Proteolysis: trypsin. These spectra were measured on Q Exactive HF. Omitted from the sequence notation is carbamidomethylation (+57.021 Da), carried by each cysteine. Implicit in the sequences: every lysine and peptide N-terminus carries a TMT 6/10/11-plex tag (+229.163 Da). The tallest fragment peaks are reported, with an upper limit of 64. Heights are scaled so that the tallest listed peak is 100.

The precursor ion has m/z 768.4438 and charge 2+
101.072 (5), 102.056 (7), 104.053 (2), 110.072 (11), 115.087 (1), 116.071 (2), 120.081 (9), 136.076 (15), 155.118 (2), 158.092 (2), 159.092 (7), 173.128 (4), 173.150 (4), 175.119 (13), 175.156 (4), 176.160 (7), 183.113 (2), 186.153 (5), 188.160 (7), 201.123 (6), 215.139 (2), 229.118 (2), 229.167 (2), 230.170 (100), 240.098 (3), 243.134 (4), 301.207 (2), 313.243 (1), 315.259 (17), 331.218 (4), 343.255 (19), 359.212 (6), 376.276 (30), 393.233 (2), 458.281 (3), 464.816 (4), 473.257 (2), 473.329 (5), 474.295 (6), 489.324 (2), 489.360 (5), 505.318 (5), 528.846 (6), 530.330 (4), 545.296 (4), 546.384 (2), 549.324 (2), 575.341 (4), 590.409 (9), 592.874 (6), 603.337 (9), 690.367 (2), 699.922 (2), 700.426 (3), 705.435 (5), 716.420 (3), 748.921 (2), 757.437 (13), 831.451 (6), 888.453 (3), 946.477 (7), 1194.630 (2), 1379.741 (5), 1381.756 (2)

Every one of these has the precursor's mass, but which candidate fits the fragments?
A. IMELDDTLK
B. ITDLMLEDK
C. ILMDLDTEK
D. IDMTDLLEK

Best fit: A

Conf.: 99%
Peak assignments:
Imm-E 102.056
Imm-M 104.053
cleaved tag 230.170
a1 315.259
b1 343.255
y1 376.276
b2 474.295
y2 489.360
a3 575.341
y3 590.409
b3 603.337
y4 705.435
b4 716.420
b5 831.451
b6 946.477